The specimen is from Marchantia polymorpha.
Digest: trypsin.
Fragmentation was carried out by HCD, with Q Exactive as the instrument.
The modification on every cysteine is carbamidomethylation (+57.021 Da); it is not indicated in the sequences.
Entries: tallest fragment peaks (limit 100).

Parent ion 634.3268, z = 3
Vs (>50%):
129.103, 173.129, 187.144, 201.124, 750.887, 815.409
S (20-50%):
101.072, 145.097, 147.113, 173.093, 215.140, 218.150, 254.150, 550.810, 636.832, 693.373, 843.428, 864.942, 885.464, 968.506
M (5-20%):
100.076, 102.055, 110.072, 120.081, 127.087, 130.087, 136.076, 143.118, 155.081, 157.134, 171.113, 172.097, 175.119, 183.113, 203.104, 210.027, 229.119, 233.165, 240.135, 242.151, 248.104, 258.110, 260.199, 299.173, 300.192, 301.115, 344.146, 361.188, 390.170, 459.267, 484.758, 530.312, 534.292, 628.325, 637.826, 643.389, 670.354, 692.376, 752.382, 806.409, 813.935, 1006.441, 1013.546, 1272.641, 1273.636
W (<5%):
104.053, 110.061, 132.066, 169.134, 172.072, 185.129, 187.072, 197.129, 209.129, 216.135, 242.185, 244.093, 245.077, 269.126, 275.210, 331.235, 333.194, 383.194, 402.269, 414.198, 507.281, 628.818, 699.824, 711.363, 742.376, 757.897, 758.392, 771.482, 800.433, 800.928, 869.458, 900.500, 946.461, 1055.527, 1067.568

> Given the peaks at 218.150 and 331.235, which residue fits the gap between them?
The gap equals 113.085 and corresponds to leucine or isoleucine (L/I), which has a residue mass of 113.084.

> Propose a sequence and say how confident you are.
ATVEDIGDGLREGGEALAK
Match probability: 99%

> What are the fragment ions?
{"102.06": "imm. E", "129.10": "y(1)-H2O", "130.09": "y(1)-NH3", "145.10": "a(2)", "147.11": "y(1)", "155.08": "b(2)-H2O", "173.09": "b(2)", "201.12": "y(2)-NH3", "218.15": "y(2)", "244.09": "int EGG", "254.15": "b(3)-H2O", "258.11": "int GEA", "331.24": "y(3)", "344.15": "int VED", "383.19": "b(4)-H2O", "402.27": "y(4)", "550.81": "y(11)++", "628.33": "parent-H2O+++", "636.83": "y(13)++", "693.37": "y(14)++", "742.38": "y(15)-NH3++", "750.89": "y(15)++", "806.41": "y(16)-H2O++", "815.41": "y(16)++", "864.94": "y(17)++"}

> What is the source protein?
Peroxin/Ferlin domain-containing protein (AXG93_1504s1030, A0A176VPH3), residues 1149 to 1167; the same sequence is also encoded elsewhere (other genes: 1).

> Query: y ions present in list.
y1, y2, y3, y4, y11, y13, y14, y15, y16 and y17.

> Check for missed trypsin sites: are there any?
1 missed, following R11.